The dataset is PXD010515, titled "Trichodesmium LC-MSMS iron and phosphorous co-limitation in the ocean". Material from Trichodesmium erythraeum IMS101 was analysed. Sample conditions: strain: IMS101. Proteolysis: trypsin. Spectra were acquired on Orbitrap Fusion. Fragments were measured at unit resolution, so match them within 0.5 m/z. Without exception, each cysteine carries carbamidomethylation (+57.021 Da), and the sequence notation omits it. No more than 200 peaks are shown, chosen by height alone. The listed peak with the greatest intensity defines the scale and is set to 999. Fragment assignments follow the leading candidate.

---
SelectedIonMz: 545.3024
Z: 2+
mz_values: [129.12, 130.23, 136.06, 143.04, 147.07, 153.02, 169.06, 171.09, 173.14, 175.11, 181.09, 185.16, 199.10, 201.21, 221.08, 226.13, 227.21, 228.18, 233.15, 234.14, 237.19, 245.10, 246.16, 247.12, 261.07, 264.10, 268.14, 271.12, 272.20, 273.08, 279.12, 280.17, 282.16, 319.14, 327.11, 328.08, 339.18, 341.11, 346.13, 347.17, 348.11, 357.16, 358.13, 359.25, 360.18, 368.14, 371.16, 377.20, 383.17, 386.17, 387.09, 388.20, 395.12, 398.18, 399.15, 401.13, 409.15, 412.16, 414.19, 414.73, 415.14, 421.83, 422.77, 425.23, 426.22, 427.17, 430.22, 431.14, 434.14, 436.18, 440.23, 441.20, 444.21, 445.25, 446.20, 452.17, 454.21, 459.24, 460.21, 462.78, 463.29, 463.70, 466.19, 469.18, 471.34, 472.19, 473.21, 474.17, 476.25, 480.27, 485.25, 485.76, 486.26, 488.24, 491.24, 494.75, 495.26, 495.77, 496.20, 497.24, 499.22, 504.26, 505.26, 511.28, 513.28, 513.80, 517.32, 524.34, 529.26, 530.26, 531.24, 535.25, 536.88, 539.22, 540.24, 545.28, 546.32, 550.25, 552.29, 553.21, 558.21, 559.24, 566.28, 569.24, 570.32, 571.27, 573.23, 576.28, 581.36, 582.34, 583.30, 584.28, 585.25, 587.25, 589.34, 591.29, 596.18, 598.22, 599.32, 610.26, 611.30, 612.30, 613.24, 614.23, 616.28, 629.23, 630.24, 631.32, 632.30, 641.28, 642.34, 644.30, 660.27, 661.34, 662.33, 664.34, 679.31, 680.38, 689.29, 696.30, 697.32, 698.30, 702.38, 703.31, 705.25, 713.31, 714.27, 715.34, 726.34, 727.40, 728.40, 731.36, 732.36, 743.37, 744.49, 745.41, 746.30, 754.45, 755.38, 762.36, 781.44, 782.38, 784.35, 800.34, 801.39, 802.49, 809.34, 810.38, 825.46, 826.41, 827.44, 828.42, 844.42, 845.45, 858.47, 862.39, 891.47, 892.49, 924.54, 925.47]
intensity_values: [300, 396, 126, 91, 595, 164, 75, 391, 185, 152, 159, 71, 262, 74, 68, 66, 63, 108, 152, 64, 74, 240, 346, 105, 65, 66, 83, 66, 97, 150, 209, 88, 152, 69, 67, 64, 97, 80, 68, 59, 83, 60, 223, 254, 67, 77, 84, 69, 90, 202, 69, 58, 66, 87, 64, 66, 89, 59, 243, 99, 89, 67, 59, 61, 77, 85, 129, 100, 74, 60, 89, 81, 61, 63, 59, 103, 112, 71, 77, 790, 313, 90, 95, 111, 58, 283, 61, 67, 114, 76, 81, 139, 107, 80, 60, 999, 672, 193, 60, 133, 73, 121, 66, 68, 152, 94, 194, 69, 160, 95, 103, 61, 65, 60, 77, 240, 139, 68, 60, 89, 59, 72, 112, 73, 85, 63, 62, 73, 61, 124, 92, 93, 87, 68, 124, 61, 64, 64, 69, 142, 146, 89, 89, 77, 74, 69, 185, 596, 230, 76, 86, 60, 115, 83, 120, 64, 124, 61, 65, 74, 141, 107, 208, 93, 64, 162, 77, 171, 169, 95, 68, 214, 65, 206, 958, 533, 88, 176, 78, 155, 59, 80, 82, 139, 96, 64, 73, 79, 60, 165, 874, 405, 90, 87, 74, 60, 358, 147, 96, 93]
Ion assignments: y1-H2O (129.12), y1 (147.07), a2 (171.09), b2-H2O (181.09), b2 (199.10), y2-H2O (228.18), y2 (246.16), b3 (346.13), y3 (359.25), y3 13C (360.18), y4 (430.22), b4 (459.24), y9(2+) (494.75), y5 (517.32), b5 (573.23), y6 (631.32), y6 13C (632.30), b6 (660.27), b7-H2O (713.31), b7 (731.36), b7 13C (732.36), y7 (744.49), y7 13C (745.41), b8-H2O (826.41), b8 (844.42), y8 (891.47), y8 13C (892.49)
Best candidate: TPM(+15.99)LNSALVK
Confidence in the match: 99%
Formula: C47H84N12O15S
Precursor mass error: +0.2 ppm
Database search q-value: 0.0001
From protein: NAD(P)H-quinone oxidoreductase subunit 2 (ndhB, Q111U1)
Residues: 498-507
Taxon: Trichodesmium erythraeum
Neutral mass: 1088.590 Da
Residues the ladder does not order: none